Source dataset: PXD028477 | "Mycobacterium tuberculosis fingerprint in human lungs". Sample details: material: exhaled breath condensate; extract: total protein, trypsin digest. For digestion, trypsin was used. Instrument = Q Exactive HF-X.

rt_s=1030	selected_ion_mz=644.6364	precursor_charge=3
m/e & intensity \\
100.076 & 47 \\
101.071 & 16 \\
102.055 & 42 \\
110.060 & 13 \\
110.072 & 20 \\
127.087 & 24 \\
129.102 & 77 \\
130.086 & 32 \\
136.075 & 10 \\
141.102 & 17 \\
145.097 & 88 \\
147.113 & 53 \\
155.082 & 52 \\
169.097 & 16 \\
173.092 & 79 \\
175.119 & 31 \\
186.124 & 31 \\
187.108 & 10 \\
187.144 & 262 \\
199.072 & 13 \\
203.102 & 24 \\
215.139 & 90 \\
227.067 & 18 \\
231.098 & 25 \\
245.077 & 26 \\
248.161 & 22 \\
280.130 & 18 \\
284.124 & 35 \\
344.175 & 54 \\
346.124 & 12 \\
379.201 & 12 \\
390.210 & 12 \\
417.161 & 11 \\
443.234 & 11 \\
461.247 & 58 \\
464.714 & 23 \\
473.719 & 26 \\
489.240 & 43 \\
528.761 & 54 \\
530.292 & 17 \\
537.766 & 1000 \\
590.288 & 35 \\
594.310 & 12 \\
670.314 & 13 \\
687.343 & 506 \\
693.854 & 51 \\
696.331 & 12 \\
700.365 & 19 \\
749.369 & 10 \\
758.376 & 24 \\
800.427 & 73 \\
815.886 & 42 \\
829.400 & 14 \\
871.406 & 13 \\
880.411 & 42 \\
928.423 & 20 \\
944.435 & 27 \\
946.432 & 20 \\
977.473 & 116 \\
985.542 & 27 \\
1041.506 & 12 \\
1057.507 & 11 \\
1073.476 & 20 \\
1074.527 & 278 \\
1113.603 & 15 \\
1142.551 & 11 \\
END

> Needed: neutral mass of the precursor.
Multiplying (m/z − 1.00728) by 3 gives a neutral mass of 1930.887 Da.

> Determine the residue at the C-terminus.
Arginine, R.

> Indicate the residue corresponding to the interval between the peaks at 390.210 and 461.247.
The distance between the peaks is 71.037, which fits the residue mass of alanine (A), 71.037.

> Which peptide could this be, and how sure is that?
ATEDEGSEQK[+57.0215]IPEATNR (0.90)

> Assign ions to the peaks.
imm(Q) (101.071); imm(E) (102.055); a2 (145.097); b2-H2O (155.082); b2 (173.092); y1 (175.119); b3-H2O (284.124); y6^2 (344.175); internal-TED (346.124); y3 (390.210); b4 (417.161); y4-H2O (443.234); y4 (461.247); y5 (590.288); y6-NH3 (670.314); y6 (687.343); y12^2 (693.854); y13-H2O^2 (749.369); y13^2 (758.376); y7 (800.427); y14^2 (815.886); y15-H2O^2 (871.406); y15^2 (880.411); y8 (985.542); y9 (1113.603)

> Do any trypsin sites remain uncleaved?
Zero missed sites.